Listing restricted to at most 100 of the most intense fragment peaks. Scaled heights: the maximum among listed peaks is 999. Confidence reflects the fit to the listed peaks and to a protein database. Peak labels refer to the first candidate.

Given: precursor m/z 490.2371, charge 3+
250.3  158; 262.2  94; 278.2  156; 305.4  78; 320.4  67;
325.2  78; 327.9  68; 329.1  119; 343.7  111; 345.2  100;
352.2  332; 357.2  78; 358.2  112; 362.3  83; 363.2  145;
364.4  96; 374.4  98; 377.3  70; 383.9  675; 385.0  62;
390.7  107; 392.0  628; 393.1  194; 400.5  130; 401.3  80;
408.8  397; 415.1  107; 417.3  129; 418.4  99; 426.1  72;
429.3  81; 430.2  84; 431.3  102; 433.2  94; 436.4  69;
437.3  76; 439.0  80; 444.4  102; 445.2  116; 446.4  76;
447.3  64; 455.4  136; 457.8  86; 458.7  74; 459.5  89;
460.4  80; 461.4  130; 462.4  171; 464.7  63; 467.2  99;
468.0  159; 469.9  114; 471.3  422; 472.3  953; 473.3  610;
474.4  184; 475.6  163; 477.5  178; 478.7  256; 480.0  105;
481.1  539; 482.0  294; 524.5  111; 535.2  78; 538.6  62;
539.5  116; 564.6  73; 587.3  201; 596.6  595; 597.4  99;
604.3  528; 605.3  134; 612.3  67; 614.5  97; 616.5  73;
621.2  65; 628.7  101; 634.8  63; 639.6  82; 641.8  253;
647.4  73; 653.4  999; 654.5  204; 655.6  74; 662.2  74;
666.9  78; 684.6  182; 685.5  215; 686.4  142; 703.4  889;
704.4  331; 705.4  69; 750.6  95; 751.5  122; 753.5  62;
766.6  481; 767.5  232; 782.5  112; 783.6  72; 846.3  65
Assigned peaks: a2 at 250.3, b2 at 278.2, b6 2+ at 352.2, b3-H2O at 357.2, y3-H2O at 377.3, y6 2+ at 383.9, b7 2+ at 408.8, y7 2+ at 433.2, b4-H2O at 472.3, y10 2+ at 596.6, b5 at 604.3, b5 isotope at 605.3, y5 at 653.4, y5 isotope at 654.5, b6 at 703.4, b6 isotope at 704.4, y6 at 766.6, y6 isotope at 767.5
Interpretation: NYPDNVIEEFTK [high]
Formula: C66H97N15O23; Calculated mass: 1467.6882 Da; Precursor mass error: +0.9 ppm; Explained intensity: 41%; Bond coverage: 4 of 11; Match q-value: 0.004; Observed mass: 1467.689 Da; Stretches of unproven order: N1-Y2, P3-N5, E8-K12

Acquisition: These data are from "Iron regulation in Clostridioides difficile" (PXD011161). The sample was taken from Clostridioides difficile 050-P50-2011. Sample details: material: cells (cytoplasmic proteome); genotype: wild type; treatment: high iron; dose: 15 µM iron; time: exponential growth phase; medium: Clostridium difficile minimal medium (CDMM). Peptides were produced with trypsin as the protease. The mass spectrometer used was LTQ Orbitrap Elite, with CID as the fragmentation method. Fragment masses are of low resolution, good to about 0.5 m/z.